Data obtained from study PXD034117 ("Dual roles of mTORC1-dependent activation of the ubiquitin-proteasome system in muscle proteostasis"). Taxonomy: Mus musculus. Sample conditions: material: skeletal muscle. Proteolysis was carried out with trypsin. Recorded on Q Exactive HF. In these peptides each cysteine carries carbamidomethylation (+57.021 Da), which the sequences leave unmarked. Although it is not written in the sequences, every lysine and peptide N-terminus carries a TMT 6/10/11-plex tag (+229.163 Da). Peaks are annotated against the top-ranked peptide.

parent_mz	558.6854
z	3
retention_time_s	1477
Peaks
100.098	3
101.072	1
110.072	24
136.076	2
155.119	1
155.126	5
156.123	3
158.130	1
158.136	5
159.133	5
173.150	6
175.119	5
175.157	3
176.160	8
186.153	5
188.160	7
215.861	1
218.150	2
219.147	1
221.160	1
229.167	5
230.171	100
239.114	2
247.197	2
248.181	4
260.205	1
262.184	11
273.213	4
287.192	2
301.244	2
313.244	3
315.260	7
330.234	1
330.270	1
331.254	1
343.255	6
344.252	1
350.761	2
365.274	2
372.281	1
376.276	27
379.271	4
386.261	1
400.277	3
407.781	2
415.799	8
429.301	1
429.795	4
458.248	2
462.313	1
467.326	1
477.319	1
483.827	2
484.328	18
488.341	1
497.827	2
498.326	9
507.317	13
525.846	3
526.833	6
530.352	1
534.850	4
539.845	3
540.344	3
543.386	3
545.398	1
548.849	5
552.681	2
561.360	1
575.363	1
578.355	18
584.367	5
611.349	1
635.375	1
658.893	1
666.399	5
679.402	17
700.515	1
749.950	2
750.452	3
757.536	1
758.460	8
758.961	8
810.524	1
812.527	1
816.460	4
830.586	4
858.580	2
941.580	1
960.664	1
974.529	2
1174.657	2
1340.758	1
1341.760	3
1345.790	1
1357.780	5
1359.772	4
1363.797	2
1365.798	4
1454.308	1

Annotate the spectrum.
ion	m/z
Imm-H	110.07
whole tag	230.17
a_1	315.26
b_1	343.26
b_2++	350.76
y_1	376.28
b_3++	379.27
b_4++	429.80
b_5++	498.33
y_2	507.32
b_6-H2O++	539.85
b_6-H2O++ 13C	540.34
b_6++	548.85
precursor-H2O+++	552.68
b_7-H2O++	575.36
y_3	578.36
b_7++	584.37
y_8++	666.40
y_4	679.40
b_2	700.52
b_3	757.54
y_5	816.46
a_4	830.59
b_4	858.58
y_7	974.53

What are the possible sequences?
IKGTHTAMK, 0.99

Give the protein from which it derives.
Electron transfer flavoprotein-ubiquinone oxidoreductase, mitochondrial (Etfdh, Q921G7), residues 396 to 404.

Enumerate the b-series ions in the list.
b1, b2, b3, b4, b5, b6 and b7.